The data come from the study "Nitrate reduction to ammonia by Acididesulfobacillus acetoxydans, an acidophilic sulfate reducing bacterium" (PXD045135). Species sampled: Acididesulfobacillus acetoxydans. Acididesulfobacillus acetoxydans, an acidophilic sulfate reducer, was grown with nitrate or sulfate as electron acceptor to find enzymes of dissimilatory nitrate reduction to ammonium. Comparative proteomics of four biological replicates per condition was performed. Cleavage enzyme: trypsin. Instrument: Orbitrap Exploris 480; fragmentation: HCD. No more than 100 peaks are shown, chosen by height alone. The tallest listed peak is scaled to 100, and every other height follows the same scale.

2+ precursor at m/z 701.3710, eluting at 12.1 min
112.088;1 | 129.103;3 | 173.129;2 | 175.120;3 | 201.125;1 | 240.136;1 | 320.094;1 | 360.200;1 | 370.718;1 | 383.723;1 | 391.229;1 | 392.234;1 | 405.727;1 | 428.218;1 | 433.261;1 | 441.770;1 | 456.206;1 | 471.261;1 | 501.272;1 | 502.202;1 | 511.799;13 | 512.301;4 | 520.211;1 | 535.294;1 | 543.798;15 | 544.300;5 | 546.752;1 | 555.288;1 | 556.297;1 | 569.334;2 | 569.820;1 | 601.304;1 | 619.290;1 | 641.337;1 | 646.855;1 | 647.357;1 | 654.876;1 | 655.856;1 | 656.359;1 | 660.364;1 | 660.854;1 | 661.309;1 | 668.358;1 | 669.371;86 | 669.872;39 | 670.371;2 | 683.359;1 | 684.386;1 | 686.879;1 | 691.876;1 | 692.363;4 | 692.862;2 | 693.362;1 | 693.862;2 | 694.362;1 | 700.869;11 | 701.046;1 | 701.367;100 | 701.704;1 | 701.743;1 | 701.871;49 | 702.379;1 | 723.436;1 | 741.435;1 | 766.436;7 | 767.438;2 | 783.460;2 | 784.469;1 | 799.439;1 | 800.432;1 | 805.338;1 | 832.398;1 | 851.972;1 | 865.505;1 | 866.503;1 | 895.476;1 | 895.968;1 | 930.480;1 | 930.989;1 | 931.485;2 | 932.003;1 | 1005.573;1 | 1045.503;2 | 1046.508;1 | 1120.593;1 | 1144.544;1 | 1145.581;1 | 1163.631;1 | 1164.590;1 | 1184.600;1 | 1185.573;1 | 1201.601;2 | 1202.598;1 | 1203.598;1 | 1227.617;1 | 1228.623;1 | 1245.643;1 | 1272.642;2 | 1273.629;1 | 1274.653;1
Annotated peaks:
  175.120 y1 +R
  360.200 y3 +GQ
  783.460 y7
  392.234 y7²⁺
  441.770 y8²⁺ +V
  543.798 y10²⁺ +GM(+15.99)
  1201.601 y11 +D
  601.304 y11²⁺
  201.125 b2 +SI
  520.211 b5 +DGM(+15.99)
  1227.617 b12
  556.297 y5-NH3
  669.371 y6-NH3
  766.436 y7-NH3
  383.723 y7-NH3²⁺
  865.505 y8-NH3
  433.261 y8-NH3²⁺
  511.799 y10-CH4SO²⁺
  1184.600 y11-NH3
  502.202 b5-H2O
  173.129 a2
  692.363 precursor-H2O²⁺
  701.367 precursor²⁺
  320.094 DGM(+15.99) internal
  112.088 imm R-NH3
  512.301 y10-CH4SO²⁺ iso1
  544.300 y10²⁺ iso1
  670.371 y6-NH3 iso1
  692.862 precursor-H2O²⁺ iso1
  693.362 precursor-H2O²⁺ iso2
  701.871 precursor²⁺ iso1
  702.379 precursor²⁺ iso2
  767.438 y7-NH3 iso1
  784.469 y7 iso1
  866.503 y8-NH3 iso1
  1202.598 y11 iso1
  1203.598 y11 iso2
  1228.623 b12 iso1
Peptide call: SIDGM(+15.99)VPIGRGQR [0.90]
Formula: C57H100N20O19S
Calculated monoisotopic mass: 1400.7194 Da
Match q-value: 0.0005
Protein match: ATP synthase subunit alpha (atpA, A0A8S0W1Q7)
Residues: 157-169
Neutral mass: 1400.727 Da
Order taken from the database: S1-I2, G4-M5, P7-R10, G11-Q12